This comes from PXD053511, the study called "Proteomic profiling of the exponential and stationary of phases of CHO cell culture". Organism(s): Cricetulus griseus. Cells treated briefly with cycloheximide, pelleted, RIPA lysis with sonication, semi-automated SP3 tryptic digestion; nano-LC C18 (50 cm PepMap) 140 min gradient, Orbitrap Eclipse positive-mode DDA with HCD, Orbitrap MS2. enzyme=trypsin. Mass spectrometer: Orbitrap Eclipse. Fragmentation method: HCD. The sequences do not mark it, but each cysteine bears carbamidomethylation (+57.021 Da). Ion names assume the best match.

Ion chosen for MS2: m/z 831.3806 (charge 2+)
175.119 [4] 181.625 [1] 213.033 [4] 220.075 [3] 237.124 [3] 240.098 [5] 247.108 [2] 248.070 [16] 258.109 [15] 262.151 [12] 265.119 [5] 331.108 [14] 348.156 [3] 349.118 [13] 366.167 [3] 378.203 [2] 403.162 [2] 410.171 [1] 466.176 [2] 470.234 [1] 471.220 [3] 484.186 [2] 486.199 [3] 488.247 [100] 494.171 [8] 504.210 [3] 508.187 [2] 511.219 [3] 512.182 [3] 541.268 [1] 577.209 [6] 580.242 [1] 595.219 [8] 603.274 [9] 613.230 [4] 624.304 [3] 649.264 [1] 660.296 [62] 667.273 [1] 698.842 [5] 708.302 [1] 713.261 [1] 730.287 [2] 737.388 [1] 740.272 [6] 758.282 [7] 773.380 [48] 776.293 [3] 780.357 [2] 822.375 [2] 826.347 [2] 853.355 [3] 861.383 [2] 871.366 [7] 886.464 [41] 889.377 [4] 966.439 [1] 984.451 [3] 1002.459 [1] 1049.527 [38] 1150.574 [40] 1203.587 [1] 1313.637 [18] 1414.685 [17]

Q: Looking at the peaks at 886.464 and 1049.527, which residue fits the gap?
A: They sit 163.063 apart, and that matches tyrosine (Y) (residue mass 163.063).

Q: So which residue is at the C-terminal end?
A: R = arginine.

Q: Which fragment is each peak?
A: y1 +R = 175.119, y2 +S = 262.151, y4 +PE = 488.247, y5 +D = 603.274, y6 +G = 660.296, y7 +L = 773.380, y8 +L = 886.464, y9 +Y = 1049.527, y10 +T = 1150.574, y11 +Y = 1313.637, y12 +T = 1414.685, b2 +SC = 248.070, b3 +T = 349.118, b4 +Y = 512.182, b5 +T = 613.230, b6 +Y = 776.293, b7 +L = 889.377, b8 +L = 1002.459, y4-H2O = 470.234, y4-NH3 = 471.220, y12-H2O^2 = 698.842, b3-H2O = 331.108, b4-H2O = 494.171, b5-H2O = 595.219, b6-H2O = 758.282, b7-H2O = 871.366, b8-H2O = 984.451, a2 = 220.075, a4 = 484.186, a7 = 861.383, precursor-H2O^2 = 822.375, internal TY-CO = 237.124, internal TY-H2O = 247.108, internal TY = 265.119, internal TYT-H2O = 348.156, internal TYT = 366.167, internal TYL = 378.203, internal YTYL = 541.268

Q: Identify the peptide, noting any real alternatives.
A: SCTYTYLLGDPESR (0.99)

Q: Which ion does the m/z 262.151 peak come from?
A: m/z 262.151 is due to y2, that is, the last 2 residues (SR), charge 1+.